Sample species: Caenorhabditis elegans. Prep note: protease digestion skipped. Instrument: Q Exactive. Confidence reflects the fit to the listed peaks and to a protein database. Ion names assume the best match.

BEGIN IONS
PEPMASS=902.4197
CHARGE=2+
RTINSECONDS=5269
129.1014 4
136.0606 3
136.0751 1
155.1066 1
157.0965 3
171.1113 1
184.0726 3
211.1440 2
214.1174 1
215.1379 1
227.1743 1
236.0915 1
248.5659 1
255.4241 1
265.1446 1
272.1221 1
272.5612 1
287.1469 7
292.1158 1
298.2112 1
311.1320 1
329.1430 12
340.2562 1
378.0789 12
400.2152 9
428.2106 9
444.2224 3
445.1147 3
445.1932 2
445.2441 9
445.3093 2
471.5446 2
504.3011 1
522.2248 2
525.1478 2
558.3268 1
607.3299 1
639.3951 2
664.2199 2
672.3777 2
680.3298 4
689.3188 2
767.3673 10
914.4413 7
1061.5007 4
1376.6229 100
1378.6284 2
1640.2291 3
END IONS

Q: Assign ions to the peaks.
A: {"680.3298": "y5", "767.3673": "y6 +S", "914.4413": "y7 +F", "1061.5007": "y8 +F", "1376.6229": "y11 +PSM", "157.0965": "b2 +GV", "214.1174": "b3 +G", "329.1430": "b4 +D", "428.2106": "b5 +V", "311.1320": "b4-18", "129.1014": "a2", "400.2152": "a5", "272.1221": "internal VGD"}

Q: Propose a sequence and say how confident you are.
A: GVGDVPSMFFSPFRMM-[-0.9840] 0.99